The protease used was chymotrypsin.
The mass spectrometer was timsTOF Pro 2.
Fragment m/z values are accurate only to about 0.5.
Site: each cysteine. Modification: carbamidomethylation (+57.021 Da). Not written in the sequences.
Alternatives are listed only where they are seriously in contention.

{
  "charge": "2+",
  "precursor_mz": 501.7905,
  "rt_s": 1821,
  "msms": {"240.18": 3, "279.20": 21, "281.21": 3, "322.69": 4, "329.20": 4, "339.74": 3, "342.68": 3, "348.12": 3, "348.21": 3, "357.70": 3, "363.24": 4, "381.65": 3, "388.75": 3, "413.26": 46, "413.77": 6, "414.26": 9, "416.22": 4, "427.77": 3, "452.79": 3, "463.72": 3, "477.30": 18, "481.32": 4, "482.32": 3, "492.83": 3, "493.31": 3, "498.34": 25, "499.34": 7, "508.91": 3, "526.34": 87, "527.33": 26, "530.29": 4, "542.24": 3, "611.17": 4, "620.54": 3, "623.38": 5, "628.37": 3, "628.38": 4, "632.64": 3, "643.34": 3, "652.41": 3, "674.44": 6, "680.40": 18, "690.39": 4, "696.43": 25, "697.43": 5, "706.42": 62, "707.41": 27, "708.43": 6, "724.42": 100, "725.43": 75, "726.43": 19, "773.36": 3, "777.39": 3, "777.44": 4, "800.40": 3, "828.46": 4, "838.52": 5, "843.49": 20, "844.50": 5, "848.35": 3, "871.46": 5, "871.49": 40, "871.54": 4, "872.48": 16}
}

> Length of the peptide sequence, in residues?
Peptide length = 8 residues.

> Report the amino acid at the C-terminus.
Leucine or isoleucine, L/I.

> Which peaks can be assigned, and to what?
279.20 (y2), 477.30 (y4), 413.26 (b3), 526.34 (b4), 623.38 (b5), 724.42 (b6), 871.49 (b7), 828.46 (y7-H2O), 706.42 (b6-H2O), 498.34 (a4), 696.43 (a6), 843.49 (a7), 527.33 (b4 isotope)

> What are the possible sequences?
- RQQLPTFL: 99%

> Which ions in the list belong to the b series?
b3, b4, b5, b6 and b7.

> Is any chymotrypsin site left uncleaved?
1 skipped, after F7.

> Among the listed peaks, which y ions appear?
y2 and y4.

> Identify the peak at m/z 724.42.
The signal at m/z 724.42 corresponds to b6, namely the first 6 residues (RQQLPT), charge 1+.